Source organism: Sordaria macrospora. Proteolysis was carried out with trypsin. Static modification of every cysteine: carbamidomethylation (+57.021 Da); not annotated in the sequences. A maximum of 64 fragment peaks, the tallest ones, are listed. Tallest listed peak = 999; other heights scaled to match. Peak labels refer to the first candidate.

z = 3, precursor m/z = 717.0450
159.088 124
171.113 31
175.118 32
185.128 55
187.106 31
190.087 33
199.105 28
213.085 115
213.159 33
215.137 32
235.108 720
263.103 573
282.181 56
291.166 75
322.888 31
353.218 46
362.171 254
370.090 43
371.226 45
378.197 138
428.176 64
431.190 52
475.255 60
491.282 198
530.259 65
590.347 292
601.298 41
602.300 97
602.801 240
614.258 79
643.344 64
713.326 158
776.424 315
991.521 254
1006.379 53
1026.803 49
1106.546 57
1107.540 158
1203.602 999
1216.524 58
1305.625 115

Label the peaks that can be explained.
| m/z | ion |
|---|---|
| 171.113 | int(VA) |
| 185.128 | int(AL) |
| 187.106 | int(SV) |
| 199.105 | int(TP) |
| 213.085 | int(PD) |
| 213.159 | int(VL) |
| 215.137 | int(LT) |
| 235.108 | a2 |
| 263.103 | b2 |
| 291.166 | y3 |
| 362.171 | b3 |
| 371.226 | int(LSVA) |
| 378.197 | y4 |
| 428.176 | int(PDSQ) |
| 475.255 | b4 |
| 491.282 | y5 |
| 590.347 | y6 |
| 602.300 | y11(2+) |
| 614.258 | int(PDSQW) |
| 643.344 | b6-18 |
| 713.326 | int(PDSQWV) |
| 776.424 | y7 |
| 991.521 | y9 |
| 1106.546 | y10 |
| 1203.602 | y11 |

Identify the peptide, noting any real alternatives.
* DFVLSVALTPDSQWVLSGSK: 99%